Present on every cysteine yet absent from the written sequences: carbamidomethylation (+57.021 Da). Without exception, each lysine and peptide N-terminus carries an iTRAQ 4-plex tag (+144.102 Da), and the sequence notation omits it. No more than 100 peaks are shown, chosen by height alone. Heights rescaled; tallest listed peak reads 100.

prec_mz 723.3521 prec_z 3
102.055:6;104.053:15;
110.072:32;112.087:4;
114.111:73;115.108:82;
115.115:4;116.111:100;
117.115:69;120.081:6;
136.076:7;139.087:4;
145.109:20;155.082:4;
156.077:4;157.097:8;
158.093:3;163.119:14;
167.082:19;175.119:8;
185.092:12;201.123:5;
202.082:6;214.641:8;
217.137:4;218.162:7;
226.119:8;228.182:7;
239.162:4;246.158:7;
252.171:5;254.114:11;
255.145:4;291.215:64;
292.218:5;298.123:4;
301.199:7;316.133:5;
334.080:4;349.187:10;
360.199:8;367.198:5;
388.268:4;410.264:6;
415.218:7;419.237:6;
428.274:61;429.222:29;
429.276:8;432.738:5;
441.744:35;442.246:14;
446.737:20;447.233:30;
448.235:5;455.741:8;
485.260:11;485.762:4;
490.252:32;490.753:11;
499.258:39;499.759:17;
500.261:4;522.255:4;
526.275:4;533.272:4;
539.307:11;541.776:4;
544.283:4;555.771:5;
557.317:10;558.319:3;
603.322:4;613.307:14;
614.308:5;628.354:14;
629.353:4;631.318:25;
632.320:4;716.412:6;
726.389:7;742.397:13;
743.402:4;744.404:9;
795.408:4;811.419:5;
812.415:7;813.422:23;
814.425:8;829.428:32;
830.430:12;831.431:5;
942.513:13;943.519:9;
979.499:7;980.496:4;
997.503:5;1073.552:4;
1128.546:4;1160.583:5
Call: TNSPSIS[Phospho]PSMLSNAEHK 0.99
Molecular formula: C82[13C]6H147N24[15N]2O33PS; Error: +5.6 ppm; Explained intensity: 72%; Bond coverage: 15 of 16; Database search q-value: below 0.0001; Observed mass: 2167.034 Da; Stretches of unproven order: S7-P8
Identified fragments:
291.215 y(1)
428.274 y(2)
214.641 y(2)++
557.317 y(3)
628.354 y(4)
742.397 y(5)
829.428 y(6)
415.218 y(6)++
942.513 y(7)
1073.552 y(8)
1160.583 y(9)
246.158 b(1)
360.199 b(2)
447.233 b(3)
544.283 b(4)
631.318 b(5)
744.404 b(6)
410.264 y(2)-H2O
539.307 y(3)-H2O
811.419 y(6)-H2O
429.222 b(3)-H2O
526.275 b(4)-H2O
613.307 b(5)-H2O
726.389 b(6)-H2O
813.422 b(7)-H3PO4
997.503 b(9)-H3PO4
1128.546 b(10)-H3PO4
218.162 a(1)
419.237 a(3)
603.322 a(5)
157.097 internal SP-CO
167.082 internal SP-H2O
185.092 internal SP
201.123 internal SI
202.082 internal NS
298.123 internal PSM-H2O
316.133 internal PSM
102.055 immonium E
104.053 immonium M
110.072 immonium H
145.109 tag ion
114.111 reporter ion
115.108 reporter ion
115.115 reporter ion
116.111 reporter ion
117.115 reporter ion
292.218 y(1) isotope
429.276 y(2) isotope
448.235 b(3) isotope
558.319 y(3) isotope
614.308 b(5)-H2O isotope
629.353 y(4) isotope
632.320 b(5) isotope
743.402 y(5) isotope
814.425 b(7)-H3PO4 isotope
830.430 y(6) isotope
831.431 y(6) 2nd isotope
943.519 y(7) isotope

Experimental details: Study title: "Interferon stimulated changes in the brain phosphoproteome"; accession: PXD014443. In terms of species, the sample is from Mus musculus. The sample: material: primary astrocytes; extract: singly phosphorylated peptides; fraction: 2. Digestion enzyme: trypsin. The mass spectrometer was Q Exactive.